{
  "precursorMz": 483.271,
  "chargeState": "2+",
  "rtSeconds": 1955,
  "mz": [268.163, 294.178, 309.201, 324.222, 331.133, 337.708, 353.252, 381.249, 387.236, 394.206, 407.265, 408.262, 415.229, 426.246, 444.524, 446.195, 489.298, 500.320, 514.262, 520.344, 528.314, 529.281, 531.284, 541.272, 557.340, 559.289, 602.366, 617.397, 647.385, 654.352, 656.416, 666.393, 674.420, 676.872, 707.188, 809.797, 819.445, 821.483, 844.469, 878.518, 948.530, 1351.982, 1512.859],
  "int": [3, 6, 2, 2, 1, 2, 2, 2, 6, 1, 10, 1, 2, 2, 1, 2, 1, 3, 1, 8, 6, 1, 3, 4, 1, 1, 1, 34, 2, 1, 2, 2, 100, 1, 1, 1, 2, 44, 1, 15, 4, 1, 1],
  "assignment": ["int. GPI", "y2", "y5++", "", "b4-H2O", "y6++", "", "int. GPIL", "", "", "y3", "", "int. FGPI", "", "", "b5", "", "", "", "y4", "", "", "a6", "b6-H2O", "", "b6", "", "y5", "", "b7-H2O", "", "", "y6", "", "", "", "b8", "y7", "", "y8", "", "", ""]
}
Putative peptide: SGFGPILFK
P(correct): 0.99
Could also be: n/a
PTMs: none; Matched intensity: 83%; Protein match: Mitochondrial phosphate carrier protein (PDIGIT_LOCUS9679, A0A9W4XT27); Position in protein: 190-198; Observed mass: 964.527 Da; Stretches of unproven order: none

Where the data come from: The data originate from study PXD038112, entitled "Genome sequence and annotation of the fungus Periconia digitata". Sample origin: Periconia digitata. The sample: strain: Y3 (CNCM I-4278); material: mycelium. Peptides were generated by digestion with trypsin. Spectra were acquired on timsTOF Pro.